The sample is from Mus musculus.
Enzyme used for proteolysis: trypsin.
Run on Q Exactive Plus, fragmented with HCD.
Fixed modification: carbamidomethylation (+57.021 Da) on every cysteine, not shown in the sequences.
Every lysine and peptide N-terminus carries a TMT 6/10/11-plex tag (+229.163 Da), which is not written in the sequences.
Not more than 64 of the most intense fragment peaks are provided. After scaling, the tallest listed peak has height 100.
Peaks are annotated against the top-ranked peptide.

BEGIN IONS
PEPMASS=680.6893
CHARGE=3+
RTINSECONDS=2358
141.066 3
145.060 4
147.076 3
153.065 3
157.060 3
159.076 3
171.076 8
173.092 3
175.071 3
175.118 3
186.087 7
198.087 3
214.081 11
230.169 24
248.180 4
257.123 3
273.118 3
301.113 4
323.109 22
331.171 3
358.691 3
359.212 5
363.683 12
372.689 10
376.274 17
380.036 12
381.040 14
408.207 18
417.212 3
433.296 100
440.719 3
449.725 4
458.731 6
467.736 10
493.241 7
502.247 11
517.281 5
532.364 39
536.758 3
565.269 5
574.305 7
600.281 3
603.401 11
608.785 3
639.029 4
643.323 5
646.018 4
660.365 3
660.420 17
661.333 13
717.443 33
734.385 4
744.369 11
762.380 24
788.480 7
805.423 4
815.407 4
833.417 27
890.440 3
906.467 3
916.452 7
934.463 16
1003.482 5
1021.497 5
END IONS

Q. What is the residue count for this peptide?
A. The peptide has 19 residues.

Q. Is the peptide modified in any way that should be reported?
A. The answer is no.

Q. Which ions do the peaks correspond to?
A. y1 +K at 376.274; y2 +G at 433.296; y3 +V at 532.364; y4 +A at 603.401; y5 +G at 660.420; y6 +G at 717.443; y7 +A at 788.480; b1 +E at 359.212; b3 +GT at 517.281; b4 +G at 574.305; b5 +S at 661.333; b6 +T at 762.380; b7 +A at 833.417; b8 +T at 934.463; b9 +S at 1021.497; b5-H2O at 643.323; b6-H2O at 744.369; b7-H2O at 815.407; b8-H2O at 916.452; b9-H2O at 1003.482; a6 at 734.385; a7 at 805.423; a8 at 906.467; internal GT-H2O at 141.066; internal GS at 145.060; internal SS-CO at 147.076; internal SS-H2O at 157.060; internal GT at 159.076; internal TA at 173.092; internal SS at 175.071; internal AGG at 186.087; internal AGGA at 257.123; internal GSAG at 273.118; whole tag at 230.169

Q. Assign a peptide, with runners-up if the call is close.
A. EGTGSTATSSGSAGGAVGK
ID confidence: very strong
Alternative assignments: none

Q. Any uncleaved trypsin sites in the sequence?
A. Zero missed sites.